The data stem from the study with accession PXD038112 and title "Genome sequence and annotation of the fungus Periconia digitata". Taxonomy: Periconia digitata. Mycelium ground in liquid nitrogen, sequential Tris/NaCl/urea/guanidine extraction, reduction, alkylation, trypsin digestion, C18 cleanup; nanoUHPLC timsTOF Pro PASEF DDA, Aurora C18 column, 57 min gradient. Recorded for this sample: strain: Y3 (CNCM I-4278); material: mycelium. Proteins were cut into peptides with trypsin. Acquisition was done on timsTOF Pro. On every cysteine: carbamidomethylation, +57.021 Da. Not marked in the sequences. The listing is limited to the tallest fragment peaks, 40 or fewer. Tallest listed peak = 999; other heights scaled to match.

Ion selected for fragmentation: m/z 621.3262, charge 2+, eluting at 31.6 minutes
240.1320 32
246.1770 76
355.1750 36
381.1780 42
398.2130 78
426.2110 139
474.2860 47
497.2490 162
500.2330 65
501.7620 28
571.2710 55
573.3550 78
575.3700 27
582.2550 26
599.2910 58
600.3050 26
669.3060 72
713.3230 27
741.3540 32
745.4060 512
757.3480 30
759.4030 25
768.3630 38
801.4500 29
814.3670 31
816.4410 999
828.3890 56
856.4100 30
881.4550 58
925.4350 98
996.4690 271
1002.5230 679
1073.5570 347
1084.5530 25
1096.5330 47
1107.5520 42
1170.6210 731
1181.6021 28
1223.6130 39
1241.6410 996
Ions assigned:
ion	m/z
y8	816.4410
p	1241.6410
y11	1170.6210
y9	1002.5230
y7	745.4060
y10	1073.5570
b10	996.4690
b5	497.2490
b4	426.2110
a4	398.2130
y5	573.3550
y2	246.1770
b7	669.3060
b9	881.4550
y4	474.2860
b8	768.3630
int PAW	355.1750
b3	240.1320
y9^2+	501.7620
Hits:
* APAWAGDVLDVK (almost certain)
Modified residues: none | Chemical formula: C57H88N14O17 | Calculated mass: 1240.6452 Da | Explained intensity: 87% | Backbone bonds with an ion: 9 of 11 | Protein match: Amidase domain-containing protein (PDIGIT_LOCUS5859, A0A9W4XU12) | Position in protein: 520-531 | Precursor neutral mass: 1240.638 Da